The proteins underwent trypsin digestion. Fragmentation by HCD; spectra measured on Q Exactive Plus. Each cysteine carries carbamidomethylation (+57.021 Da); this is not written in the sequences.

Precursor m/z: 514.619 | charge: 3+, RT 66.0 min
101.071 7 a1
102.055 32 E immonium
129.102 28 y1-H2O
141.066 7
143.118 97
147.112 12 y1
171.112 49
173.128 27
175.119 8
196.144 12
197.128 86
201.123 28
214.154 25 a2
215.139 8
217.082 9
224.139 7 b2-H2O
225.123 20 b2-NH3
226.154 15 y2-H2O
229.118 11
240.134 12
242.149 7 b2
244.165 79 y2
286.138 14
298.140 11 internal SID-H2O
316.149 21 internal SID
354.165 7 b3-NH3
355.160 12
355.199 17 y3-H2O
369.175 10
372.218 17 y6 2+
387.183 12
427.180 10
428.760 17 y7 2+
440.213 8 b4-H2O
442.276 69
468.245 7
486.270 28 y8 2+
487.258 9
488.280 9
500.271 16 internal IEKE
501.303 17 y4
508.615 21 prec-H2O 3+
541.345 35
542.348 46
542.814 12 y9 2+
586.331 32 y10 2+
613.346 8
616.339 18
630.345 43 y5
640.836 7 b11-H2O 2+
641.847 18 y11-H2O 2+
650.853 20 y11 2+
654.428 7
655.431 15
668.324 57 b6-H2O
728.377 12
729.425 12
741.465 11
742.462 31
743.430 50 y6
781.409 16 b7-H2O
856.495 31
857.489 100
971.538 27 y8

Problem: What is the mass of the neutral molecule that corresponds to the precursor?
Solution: Using (m/z − 1.00728) × 3, the mass is 1540.835 Da.

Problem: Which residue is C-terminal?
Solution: Lysine, symbol K.

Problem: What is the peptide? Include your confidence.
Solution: QLESIDIIEKEPK, near certain, 99%
Another precursor seems to contribute: AVDSLVPIGR/2 at m/z 513.80, with b2 171.11, y1 175.12, b3 286.14, y4 442.28, y5 541.35, y6 654.43